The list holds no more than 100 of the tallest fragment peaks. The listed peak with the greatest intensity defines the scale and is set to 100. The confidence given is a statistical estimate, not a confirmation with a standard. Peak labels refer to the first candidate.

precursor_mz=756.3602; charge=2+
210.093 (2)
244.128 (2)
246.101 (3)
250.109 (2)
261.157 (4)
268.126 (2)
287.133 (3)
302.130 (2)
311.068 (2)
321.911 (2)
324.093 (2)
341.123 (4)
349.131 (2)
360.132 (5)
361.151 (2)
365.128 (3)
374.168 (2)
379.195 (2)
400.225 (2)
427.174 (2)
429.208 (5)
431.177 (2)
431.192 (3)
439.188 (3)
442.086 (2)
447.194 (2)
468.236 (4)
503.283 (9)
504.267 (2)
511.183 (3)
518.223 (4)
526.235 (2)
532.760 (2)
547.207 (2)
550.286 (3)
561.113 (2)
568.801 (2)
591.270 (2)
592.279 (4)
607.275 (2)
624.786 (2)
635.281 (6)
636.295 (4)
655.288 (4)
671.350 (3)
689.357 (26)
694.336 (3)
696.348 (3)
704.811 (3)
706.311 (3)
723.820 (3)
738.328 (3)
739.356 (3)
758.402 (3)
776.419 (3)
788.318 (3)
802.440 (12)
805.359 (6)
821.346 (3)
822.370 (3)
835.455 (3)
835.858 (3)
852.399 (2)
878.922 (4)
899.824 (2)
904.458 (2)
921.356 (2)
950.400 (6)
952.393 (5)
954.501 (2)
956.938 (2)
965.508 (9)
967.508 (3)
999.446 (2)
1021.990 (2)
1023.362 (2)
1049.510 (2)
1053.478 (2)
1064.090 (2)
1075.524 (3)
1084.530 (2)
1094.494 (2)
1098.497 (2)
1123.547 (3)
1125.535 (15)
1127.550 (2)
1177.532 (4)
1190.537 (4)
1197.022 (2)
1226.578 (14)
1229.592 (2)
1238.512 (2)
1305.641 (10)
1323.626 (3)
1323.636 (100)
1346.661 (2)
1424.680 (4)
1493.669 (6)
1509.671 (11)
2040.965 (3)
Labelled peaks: y(2) 261.157; y(4) 503.283; y(5) 689.357; y(6) 802.440; y(7) 965.508; y(8) 1125.535; y(9) 1226.578; y(10) 1323.636; y(11) 1424.680; b(5) 547.207; y(2)-NH3 244.128; y(5)-H2O 671.350; y(10)-H2O 1305.641; b(3)-H2O 268.126; b(7)-H2O 805.359; internal-LWE 429.208; internal-PTC(cam)YL 635.281
Best match: STPTC(cam)YLWELNK (confident)
Mods: carbamidomethylation on C5; Formula: C68H102N16O21S; Calculated monoisotopic mass: 1510.7126 Da; Explained intensity: 50%; Termini: one end was not made by the enzyme

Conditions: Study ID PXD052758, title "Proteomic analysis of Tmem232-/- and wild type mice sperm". The sample was prepared from Mus musculus. The sample: material: sperm from caudal epididymis; time: 8 weeks old; multiplexed genotypes: Tmem232 knockout and wild type. The protease here was trypsin. What were the spectra measured on? timsTOF Pro. These are deconvoluted peaks, so an ion of higher charge, the precursor included, can appear at its 1+ m/z.